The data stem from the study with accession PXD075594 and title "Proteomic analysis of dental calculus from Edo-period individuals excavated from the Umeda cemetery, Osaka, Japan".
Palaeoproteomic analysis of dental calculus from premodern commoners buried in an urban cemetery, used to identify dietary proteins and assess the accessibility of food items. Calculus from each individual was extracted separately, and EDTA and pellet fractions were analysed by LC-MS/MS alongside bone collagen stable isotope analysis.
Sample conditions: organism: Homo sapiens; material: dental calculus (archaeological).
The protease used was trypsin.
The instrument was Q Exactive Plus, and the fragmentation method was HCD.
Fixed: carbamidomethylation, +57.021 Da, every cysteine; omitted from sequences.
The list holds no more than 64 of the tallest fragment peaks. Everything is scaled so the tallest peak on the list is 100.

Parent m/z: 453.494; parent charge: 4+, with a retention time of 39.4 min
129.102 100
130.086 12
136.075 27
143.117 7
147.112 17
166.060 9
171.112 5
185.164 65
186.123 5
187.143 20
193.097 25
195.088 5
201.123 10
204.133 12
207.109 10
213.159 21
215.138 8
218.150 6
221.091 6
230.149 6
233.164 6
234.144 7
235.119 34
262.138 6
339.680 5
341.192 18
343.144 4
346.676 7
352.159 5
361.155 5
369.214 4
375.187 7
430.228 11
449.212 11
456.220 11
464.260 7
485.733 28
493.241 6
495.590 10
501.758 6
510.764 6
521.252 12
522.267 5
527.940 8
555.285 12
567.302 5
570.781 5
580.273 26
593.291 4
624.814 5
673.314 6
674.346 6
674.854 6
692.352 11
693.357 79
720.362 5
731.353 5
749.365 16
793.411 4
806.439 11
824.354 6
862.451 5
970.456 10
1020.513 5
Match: TKPHVN[+0.9840]IGTIGHVDHGK, very strong
Modified residues: deamidation on N6
Calculated mass: 1809.9486 Da
Intensity explained: 39%
Cleavages seen: 14 of 16
Measured neutral mass: 1809.947 Da
Residues the ladder does not order: T1-K2, G8-T9
Annotation: 147.11 [y1+ +K], 204.13 [y2+ +G], 341.19 [y3+ +H], 456.22 [y4+ +D], 555.29 [y5+ +V], 692.35 [y6+ +H], 346.68 [y6++], 749.37 [y7+ +G], 375.19 [y7++], 862.45 [y8+ +I], 1020.51 [y10+ +GT], 510.76 [y10++], 567.30 [y11++ +I], 624.81 [y12++ +N[+0.9840]], 674.35 [y13++ +V], 495.59 [y14+++ +H], 527.94 [y15+++ +P], 230.15 [b2+ +TK], 464.26 [b4+ +PH], 339.68 [b6++ +VN[+0.9840]], 129.10 [y1-H2O+], 130.09 [y1-NH3+], 186.12 [y2-H2O+], 731.35 [y7-H2O+], 501.76 [y10-H2O++], 352.16 [int(HVN[+0.9840])], 449.21 [int(PHVN[+0.9840])], 674.85 [y13++ isotope]